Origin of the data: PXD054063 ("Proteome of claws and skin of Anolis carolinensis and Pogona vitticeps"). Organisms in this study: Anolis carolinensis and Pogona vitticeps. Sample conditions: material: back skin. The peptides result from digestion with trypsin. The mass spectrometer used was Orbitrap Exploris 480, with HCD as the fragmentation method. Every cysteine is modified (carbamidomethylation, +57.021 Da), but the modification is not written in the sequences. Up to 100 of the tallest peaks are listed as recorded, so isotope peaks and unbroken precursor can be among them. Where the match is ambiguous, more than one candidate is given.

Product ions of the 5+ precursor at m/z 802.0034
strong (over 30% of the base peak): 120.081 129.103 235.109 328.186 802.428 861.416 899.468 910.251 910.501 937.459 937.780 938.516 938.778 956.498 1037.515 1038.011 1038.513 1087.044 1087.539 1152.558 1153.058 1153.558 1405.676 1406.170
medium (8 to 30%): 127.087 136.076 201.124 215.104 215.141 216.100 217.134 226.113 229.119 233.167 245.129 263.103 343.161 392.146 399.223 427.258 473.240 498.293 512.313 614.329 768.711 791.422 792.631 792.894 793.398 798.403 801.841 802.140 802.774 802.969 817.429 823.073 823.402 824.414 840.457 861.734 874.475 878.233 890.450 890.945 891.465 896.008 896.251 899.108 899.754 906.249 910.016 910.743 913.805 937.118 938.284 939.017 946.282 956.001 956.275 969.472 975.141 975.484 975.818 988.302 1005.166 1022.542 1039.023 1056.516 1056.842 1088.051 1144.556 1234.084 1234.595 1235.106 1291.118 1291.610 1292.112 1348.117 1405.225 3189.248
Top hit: VDIVAINDPFIDLNYMVYMFKYDSTHGRFHGTVK (90%)
Mods: none
Error: +5.3 ppm
Share of listed intensity explained: 38%
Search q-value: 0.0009
From protein: Glyceraldehyde-3-phosphate dehydrogenase (GAPDH, A0A6J0UNX2)
Taxon: Pogona vitticeps
Precursor neutral mass: 4004.981 Da
Order not fixed by the main ion series: V1-D2, I6-D8, P9-I11, D12-L13, Y18-M19, F20-K34
Peak assignments: 890.450 (y15++), 1037.515 (y17++), 1087.044 (y18++), 1152.558 (y19++), 768.711 (y19+++), 1234.084 (y20++), 823.073 (y20+++), 1291.118 (y21++), 937.118 (y23+++), 215.104 (b2), 328.186 (b3), 427.258 (b4), 498.293 (b5), 840.457 (b8), 129.103 (y1-H2O), 798.403 (precursor-H2O^5), 343.161 (IND internal), 399.223 (DIVA internal), 473.240 (DPFI internal), 120.081 (immonium F), 136.076 (immonium Y), 823.402 (y20+++ M+1), 890.945 (y15++ M+1), 937.459 (y23+++ M+1), 1038.011 (y17++ M+1), 1038.513 (y17++ M+2), 1039.023 (y17++ M+3), 1087.539 (y18++ M+1), 1088.051 (y18++ M+2), 1153.058 (y19++ M+1), 1153.558 (y19++ M+2), 1234.595 (y20++ M+1), 1235.106 (y20++ M+2), 1291.610 (y21++ M+1), 1292.112 (y21++ M+2)